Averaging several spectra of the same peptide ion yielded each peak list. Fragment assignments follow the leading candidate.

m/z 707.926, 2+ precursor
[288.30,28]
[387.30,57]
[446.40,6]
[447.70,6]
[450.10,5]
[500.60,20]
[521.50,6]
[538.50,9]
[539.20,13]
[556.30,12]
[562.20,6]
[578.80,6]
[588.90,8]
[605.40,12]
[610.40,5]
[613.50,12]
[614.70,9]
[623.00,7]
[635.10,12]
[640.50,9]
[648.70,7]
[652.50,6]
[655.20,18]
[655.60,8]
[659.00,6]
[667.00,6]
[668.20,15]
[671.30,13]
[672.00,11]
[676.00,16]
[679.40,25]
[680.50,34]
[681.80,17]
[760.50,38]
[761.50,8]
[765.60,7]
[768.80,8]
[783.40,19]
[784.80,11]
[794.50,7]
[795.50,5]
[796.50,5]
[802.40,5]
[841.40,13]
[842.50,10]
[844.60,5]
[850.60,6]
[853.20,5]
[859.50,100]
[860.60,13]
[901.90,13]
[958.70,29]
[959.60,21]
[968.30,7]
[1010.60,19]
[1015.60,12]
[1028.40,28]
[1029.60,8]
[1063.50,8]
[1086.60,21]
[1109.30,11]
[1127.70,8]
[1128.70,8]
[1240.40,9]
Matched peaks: 288.30 -> y2; 387.30 -> y3; 500.60 -> y4; 613.50 -> y5; 760.50 -> y6; 859.50 -> y7; 958.70 -> y8; 1086.60 -> y9; 623.00 -> y11(2+); 556.30 -> b6; 655.60 -> b7; 802.40 -> b8; 1127.70 -> b11; 539.20 -> b6-NH3; 1010.60 -> b10-H2O; 761.50 -> y6 iso1; 860.60 -> y7 iso1; 959.60 -> y8 iso1
Possible peptides:
  IGSAQVVM[Oxidation]LLVIR (confident, 99%)
PTMs: oxidation on M8
Molecular formula: C63H115N17O17S
Monoisotopic mass: 1413.8378 Da
Cleavages seen: 9 of 12
Organism: Schizosaccharomyces pombe
Order not fixed by the main ion series: I1-G2, S3-A4, I12-R13

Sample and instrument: Sampled organism(s): Schizosaccharomyces pombe. Note that fragmentation was by CID. Fragment m/z values are accurate only to about 0.5.